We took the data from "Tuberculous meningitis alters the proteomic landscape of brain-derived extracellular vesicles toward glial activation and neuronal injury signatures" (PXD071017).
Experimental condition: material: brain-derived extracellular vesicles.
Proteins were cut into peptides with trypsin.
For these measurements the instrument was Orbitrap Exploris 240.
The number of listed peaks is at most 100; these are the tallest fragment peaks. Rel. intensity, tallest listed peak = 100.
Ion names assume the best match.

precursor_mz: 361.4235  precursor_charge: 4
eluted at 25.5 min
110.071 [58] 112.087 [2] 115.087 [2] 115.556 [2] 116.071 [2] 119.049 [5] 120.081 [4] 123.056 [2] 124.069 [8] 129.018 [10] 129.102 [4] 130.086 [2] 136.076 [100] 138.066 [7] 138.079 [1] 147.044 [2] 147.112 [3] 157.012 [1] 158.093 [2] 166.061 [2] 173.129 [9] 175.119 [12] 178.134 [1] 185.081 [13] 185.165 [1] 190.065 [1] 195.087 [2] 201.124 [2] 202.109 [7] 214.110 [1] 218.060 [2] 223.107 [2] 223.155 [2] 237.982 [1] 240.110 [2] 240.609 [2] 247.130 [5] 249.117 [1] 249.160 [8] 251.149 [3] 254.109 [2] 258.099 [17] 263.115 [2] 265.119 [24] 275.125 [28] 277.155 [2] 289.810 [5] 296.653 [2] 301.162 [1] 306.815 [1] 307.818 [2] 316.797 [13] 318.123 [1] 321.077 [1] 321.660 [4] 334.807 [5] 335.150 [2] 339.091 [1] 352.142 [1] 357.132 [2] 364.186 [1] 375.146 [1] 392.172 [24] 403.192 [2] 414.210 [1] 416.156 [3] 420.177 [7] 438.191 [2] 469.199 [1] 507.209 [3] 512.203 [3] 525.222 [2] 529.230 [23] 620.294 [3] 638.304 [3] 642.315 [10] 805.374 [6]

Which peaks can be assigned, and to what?
| m/z | ion |
|---|---|
| 175.119 | y1 +R |
| 335.150 | y2 +C[Carbamidomethyl] |
| 392.172 | y3 +G |
| 529.230 | y4 +H |
| 265.119 | y4^2+ |
| 642.315 | y5 +L |
| 321.660 | y5^2+ |
| 805.374 | y6 +Y |
| 403.192 | y6^2+ |
| 275.125 | b2 +HH |
| 138.066 | b2^2+ |
| 438.191 | b3 +Y |
| 525.222 | b4 +S |
| 263.115 | b4^2+ |
| 638.304 | b5 +L |
| 158.093 | y1-NH3 |
| 318.123 | y2-NH3 |
| 375.146 | y3-NH3 |
| 512.203 | y4-NH3 |
| 420.177 | b3-H2O |
| 507.209 | b4-H2O |
| 254.109 | b4-H2O^2+ |
| 620.294 | b5-H2O |
| 247.130 | a2 |
| 173.129 | internal-SL-CO |
| 190.065 | internal-GC[Carbamidomethyl]-CO |
| 195.087 | internal-HG |
| 201.124 | internal-SL |
| 218.060 | internal-GC[Carbamidomethyl] |
| 223.155 | internal-LH-CO |
| 249.160 | internal-LY-CO |
| 251.149 | internal-LH |
| 277.155 | internal-LY |
| 364.186 | internal-YSL |
| 110.071 | H immonium |
| 112.087 | R-NH3 immonium |
| 136.076 | Y immonium |

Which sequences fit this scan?
  HHYSLYLHGC[Carbamidomethyl]R - confident

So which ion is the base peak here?
The peak at m/z 136.076 is the ion Y immonium, which here means the immonium ion of tyrosine.

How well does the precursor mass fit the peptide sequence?
-1.7 ppm, based on a calculated m/z of 361.4241.